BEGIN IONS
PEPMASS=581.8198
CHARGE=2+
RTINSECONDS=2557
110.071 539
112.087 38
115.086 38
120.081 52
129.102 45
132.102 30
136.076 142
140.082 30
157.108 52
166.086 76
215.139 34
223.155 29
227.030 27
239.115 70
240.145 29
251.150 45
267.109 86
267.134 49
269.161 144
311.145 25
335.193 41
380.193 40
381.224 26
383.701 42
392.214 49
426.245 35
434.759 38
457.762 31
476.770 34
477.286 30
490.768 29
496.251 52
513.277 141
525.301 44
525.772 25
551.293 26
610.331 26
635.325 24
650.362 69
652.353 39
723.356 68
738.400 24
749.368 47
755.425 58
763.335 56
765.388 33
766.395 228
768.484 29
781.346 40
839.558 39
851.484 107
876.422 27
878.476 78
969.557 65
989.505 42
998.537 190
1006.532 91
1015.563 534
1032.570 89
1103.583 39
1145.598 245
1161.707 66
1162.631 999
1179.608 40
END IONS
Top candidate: RQLDRNLTF
Confidence: 99%
Monoisotopic mass: 1161.6255 Da
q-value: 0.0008
Stretches of unproven order: none
Fragment matches: 1162.631 [p], 766.395 [b6-NH3], 513.277 [b4], 1006.532 [y8], 878.476 [y7], 166.086 [y1], 650.362 [y5], 496.251 [b4-NH3], 120.081 [immonium F], 267.134 [y2], 392.214 [b6²⁺], 989.505 [y8-NH3], 383.701 [b6-NH3²⁺], 335.193 [b5²⁺], 652.353 [b5-NH3], 112.087 [immonium R-NH3], 765.388 [y6], 490.768 [b8-NH3²⁺], 381.224 [b3-NH3]

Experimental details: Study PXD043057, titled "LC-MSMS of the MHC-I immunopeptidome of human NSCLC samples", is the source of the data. Sampled organism(s): Homo sapiens. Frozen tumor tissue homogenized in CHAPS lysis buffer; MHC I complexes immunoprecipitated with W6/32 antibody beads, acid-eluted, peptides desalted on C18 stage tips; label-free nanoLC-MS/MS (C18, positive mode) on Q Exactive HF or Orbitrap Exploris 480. Sample details: material: lung tumor tissue; clinical group: non-small cell lung carcinoma; extract: MHC class I immunoprecipitation (W6/32), eluted peptides. Protease digestion: not performed.